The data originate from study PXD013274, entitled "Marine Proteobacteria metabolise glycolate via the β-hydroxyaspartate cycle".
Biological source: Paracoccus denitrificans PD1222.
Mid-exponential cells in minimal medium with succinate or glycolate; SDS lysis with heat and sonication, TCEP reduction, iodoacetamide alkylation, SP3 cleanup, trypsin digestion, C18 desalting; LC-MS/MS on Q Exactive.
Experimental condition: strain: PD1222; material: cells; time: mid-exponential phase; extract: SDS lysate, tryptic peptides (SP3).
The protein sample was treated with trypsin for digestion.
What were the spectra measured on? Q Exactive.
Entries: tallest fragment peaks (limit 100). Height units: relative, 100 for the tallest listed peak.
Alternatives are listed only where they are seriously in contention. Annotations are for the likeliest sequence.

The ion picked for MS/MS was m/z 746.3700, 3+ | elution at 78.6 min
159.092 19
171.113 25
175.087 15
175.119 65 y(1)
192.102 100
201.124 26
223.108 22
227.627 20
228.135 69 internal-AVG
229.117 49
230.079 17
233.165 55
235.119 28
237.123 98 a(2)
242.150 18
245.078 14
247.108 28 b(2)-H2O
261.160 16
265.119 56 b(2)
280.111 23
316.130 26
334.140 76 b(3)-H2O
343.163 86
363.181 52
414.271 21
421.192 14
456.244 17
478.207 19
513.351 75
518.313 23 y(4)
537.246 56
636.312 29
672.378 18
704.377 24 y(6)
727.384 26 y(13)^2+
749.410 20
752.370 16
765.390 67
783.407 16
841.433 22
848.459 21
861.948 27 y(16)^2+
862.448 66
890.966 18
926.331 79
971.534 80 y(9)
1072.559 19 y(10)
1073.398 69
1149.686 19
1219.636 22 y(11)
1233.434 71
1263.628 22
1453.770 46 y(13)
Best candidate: YTSYPTAPHFTPAVGEPVFR (90%)
Elemental formula: C106H149N25O29; Calculated mass: 2236.0953 Da; Error: -3.2 ppm; Matched intensity: 33%; Bonds covered: 9 of 19; Source protein: Oxygen-independent coproporphyrinogen III oxidase (hemN, Q51676); Residues: 20-39; Neutral mass: 2236.088 Da; Stretches of unproven order: Y1-T2, S3-Y4, P5-A7, P8-H9, P12-V14, G15-E16, P17-F19
Probable second peptide in the scan: LFC(+57.02)FSDDMDGMR (2+), giving 261.16 = b(2), 363.18 = y(3), 421.19 = b(3), 478.21 = y(4), 926.33 = y(8), 1073.40 = y(9), 1233.43 = y(10)